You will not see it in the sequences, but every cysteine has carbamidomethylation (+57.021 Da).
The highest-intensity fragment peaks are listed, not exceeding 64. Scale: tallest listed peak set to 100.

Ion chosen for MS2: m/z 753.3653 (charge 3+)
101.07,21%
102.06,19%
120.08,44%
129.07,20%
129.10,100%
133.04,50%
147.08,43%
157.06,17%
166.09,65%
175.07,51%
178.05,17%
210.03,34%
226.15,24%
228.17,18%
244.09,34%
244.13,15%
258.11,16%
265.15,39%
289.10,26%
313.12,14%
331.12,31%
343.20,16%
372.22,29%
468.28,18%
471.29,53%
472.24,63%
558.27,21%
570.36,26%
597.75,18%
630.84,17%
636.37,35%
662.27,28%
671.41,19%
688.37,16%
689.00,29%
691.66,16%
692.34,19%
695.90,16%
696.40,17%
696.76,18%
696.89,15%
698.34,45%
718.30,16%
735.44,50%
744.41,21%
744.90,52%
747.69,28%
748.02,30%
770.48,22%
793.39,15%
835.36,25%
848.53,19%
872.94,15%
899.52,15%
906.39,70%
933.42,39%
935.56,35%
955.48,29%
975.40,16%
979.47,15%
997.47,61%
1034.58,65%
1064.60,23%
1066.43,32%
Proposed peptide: SSSSPKCTACQESIVKDKVF
Est. probability: 0.99
Mods: only the fixed ones
Precursor mass error: +1.0 ppm
Explained intensity: 60%
Backbone bonds with an ion: 13 of 19
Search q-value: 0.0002
Species: Homo sapiens
Neutral mass: 2257.074 Da
Assigned peaks:
101.07,21% [immonium Q]
102.06,19% [immonium E]
120.08,44% [immonium F]
129.07,20% [?]
129.10,100% [?]
133.04,50% [immonium C(cam)]
147.08,43% [a2]
157.06,17% [b2-H2O]
166.09,65% [y1]
175.07,51% [b2]
178.05,17% [?]
210.03,34% [?]
226.15,24% [PK internal]
228.17,18% [VK internal]
244.09,34% [b3-H2O]
244.13,15% [KD internal]
258.11,16% [QE internal]
265.15,39% [y2]
289.10,26% [CQ internal]
313.12,14% [?]
331.12,31% [b4-H2O]
343.20,16% [VKD internal]
372.22,29% [KDK internal]
468.28,18% [y8++]
471.29,53% [VKDK internal]
472.24,63% [?]
558.27,21% [PKCTA internal]
570.36,26% [?]
597.75,18% [b11++]
630.84,17% [?]
636.37,35% [y5]
662.27,28% [b12++]
671.41,19% [?]
688.37,16% [?]
689.00,29% [?]
691.66,16% [?]
692.34,19% [?]
695.90,16% [?]
696.40,17% [?]
696.76,18% [?]
696.89,15% [?]
698.34,45% [?]
718.30,16% [PKCTAC internal]
735.44,50% [y6]
744.41,21% [?]
744.90,52% [?]
747.69,28% [p-NH3+++]
748.02,30% [?]
770.48,22% [?]
793.39,15% [?]
835.36,25% [b8]
848.53,19% [y7]
872.94,15% [?]
899.52,15% [?]
906.39,70% [b9]
933.42,39% [b17++]
935.56,35% [y8]
955.48,29% [y16++]
975.40,16% [?]
979.47,15% [?]
997.47,61% [b18++]
1034.58,65% [?]
1064.60,23% [y9]
1066.43,32% [b10]

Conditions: Sample: Homo sapiens. Conditions of this sample: material: prefrontal cortex, sarkosyl-insoluble filament extract; clinical group: FTLD-TDP type C; extract: sarkosyl-insoluble, chymotrypsin digest; fraction: 3. Digestion enzyme: chymotrypsin. Mass spectrometer: Q Exactive Plus. Fragmentation method: HCD.